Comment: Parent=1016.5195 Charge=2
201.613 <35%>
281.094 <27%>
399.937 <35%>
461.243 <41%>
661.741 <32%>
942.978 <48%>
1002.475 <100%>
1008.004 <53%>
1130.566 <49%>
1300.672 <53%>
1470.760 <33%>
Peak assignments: y4 = 461.243; y9 = 1002.475; y10 +K = 1130.566; y12 +GI = 1300.672; y18^2 = 942.978; prec-NH3^2 = 1008.004
Putative peptide: FPETSGIGIKPVSEEGTQR [0.90]
Modified residues: none; Molecular formula: C88H142N24O31; Theoretical neutral mass: 2031.0273 Da; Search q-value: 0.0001

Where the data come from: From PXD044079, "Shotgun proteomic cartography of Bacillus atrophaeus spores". The sample analysed here came from Bacillus atrophaeus ATCC 9372. Spore proteins briefly migrated on SDS-PAGE, excised as a single band, trypsin digested, and analysed by LC-MS/MS on a Q Exactive HF. Sample details: strain: ATCC 9372; material: spores; extract: SDS-PAGE single band, trypsin digest. Protease used: trypsin. Instrument used: Q Exactive HF.